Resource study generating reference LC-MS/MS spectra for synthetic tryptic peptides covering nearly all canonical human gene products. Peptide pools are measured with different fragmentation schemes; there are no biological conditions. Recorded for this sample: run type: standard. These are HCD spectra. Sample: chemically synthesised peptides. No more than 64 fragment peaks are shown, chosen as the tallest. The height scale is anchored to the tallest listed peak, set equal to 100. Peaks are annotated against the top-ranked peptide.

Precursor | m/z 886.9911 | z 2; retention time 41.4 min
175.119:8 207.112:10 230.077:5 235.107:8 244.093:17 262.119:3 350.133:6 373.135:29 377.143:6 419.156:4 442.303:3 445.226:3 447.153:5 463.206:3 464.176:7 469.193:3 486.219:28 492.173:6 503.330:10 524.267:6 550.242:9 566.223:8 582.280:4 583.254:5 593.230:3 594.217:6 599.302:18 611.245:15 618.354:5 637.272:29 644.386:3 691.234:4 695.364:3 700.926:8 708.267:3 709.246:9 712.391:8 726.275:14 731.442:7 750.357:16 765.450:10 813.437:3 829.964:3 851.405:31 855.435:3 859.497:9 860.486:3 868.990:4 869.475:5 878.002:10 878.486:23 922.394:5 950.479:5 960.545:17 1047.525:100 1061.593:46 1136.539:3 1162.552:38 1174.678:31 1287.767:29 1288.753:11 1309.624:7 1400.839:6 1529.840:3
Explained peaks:
mz,ion
175.119,y1
503.330,y4
618.354,y5
731.442,y6
859.497,y7
960.545,y8
1061.593,y9
1174.678,y10
1287.767,y11
644.386,y11++
1400.839,y12
700.926,y12++
765.450,y13++
829.964,y14++
244.093,b2
373.135,b3
486.219,b4
599.302,b5
712.391,b6
813.437,b7
469.193,b4-NH3
582.280,b5-NH3
695.364,b6-NH3
878.486,prec-NH3++
Best hit: NEEILLTTQLDSLKR (almost certain, 99%)
Chemical formula: C76H133N21O27; Intensity explained: 44%; Cleavages seen: 12 of 14; Residues the ladder does not order: S12-K14
Apparently also in the isolation window: SFDNFDPVTLSSC(+57.02)QR (2+), giving b2 235.107, b3 350.133, y3 463.206, b4 464.176, y4 550.242, b5 611.245, y5 637.272, b6 726.275, y6 750.357, y7 851.405, b8 922.394, y8 950.479, y9 1047.525, y10 1162.552, y11 1309.624